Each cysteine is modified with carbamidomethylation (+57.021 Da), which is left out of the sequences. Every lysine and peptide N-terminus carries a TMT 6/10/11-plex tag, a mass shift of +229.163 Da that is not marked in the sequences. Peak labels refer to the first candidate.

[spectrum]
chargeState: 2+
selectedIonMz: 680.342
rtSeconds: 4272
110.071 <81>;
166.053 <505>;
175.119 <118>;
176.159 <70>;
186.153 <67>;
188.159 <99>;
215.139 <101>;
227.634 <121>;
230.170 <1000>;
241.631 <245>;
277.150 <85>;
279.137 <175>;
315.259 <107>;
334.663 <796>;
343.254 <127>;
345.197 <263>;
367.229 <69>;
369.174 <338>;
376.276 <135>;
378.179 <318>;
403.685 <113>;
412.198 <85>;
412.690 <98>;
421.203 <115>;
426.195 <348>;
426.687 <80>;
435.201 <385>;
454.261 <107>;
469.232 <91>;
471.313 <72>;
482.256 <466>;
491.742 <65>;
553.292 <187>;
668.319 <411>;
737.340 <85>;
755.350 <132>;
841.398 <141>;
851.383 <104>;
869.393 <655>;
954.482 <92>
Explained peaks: 166.05 = y1 | 279.14 = y2 | 345.20 = b1 | 482.26 = b2 | 553.29 = b3 | 668.32 = b4 | 755.35 = b5 | 378.18 = b5^2 | 869.39 = b6 | 435.20 = b6^2 | 491.74 = b7^2 | 215.14 = y2-CH4SO | 737.34 = b5-H2O | 369.17 = b5-H2O^2 | 851.38 = b6-H2O | 426.20 = b6-H2O^2 | 426.69 = b6-NH3^2 | 454.26 = a2 | 841.40 = a6 | 110.07 = imm(H) | 230.17 = intact tag
Possible sequences:
1. DHADSNIVIM(ox), confident
Modified residues: oxidation on M10; Calculated mass: 1358.6703 Da; Explained intensity: 69%; Measured neutral mass: 1358.669 Da

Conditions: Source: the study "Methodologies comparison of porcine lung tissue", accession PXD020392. The sample comes from Sus scrofa domesticus. The study compares lung proteomes of control pigs and pigs that breathed hydrogen sulfide, using this as a test case for MS2, SPS-MS3 and real-time-search MS3 acquisition of TMT-labelled peptides. All conditions are pooled in one TMT 11-plex, so each run holds a mix of control and H2S samples and differs only in acquisition method. Experimental condition: material: lung tissue; tmt mix: control and hydrogen sulfide inhalation lung samples; fraction: fraction 4. The proteins were cleaved with trypsin. Fragmentation: HCD; instrument: Orbitrap Fusion Lumos.